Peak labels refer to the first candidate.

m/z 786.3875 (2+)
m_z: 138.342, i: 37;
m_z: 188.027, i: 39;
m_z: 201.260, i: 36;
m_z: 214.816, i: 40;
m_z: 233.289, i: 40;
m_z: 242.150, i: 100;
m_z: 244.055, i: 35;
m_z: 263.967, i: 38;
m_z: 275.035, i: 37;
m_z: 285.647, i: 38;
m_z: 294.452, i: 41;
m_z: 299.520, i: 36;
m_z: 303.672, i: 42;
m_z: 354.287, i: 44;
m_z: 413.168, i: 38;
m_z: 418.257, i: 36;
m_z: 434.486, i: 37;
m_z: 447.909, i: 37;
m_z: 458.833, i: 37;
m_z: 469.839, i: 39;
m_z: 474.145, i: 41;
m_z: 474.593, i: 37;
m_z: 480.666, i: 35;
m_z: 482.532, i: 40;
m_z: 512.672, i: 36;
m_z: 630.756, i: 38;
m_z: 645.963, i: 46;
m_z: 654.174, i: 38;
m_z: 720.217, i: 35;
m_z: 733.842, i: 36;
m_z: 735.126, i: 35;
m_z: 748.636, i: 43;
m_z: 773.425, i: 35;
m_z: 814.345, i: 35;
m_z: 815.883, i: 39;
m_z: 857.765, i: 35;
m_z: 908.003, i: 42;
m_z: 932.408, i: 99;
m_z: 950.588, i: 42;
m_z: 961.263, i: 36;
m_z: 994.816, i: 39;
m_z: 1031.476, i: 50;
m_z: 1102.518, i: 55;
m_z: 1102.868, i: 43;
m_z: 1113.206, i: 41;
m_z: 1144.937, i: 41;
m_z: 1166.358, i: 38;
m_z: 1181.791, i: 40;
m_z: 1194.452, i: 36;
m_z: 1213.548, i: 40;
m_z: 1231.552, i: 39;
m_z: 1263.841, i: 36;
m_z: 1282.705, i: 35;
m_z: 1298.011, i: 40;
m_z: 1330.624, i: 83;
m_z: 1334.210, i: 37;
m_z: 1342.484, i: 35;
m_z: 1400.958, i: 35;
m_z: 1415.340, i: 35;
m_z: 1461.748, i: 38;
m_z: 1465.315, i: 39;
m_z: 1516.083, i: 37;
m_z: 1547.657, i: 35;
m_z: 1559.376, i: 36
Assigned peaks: y8 = 932.408; y9 = 1031.476; y10 = 1102.518; y11 = 1231.552; y12 = 1330.624; b2 = 242.150; y11-H2O = 1213.548
Possible peptides:
1) LQVEAVADEQQEGR (confidence 90%)
Molecular formula: C64H106N20O26 | Precursor error: +1.1 ppm | Share of listed intensity explained: 18% | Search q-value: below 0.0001 | From protein: FAD dependent oxidoreductase domain-containing protein (CHLRE_16g690767v5, A0A2K3CW93) | Neutral mass: 1570.760 Da | Order not shown by the fragments: L1-Q2, A7-R14

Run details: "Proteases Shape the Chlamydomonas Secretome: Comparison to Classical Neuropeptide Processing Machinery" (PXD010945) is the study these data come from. Species of origin: Chlamydomonas reinhardtii. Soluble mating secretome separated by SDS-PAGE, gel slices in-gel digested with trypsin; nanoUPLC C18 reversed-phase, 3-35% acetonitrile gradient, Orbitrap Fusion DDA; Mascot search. The sample: material: soluble secretome of mating gametes; extract: SDS-PAGE gel slice, tryptic digest. The protease used was trypsin. Spectra from Orbitrap Fusion.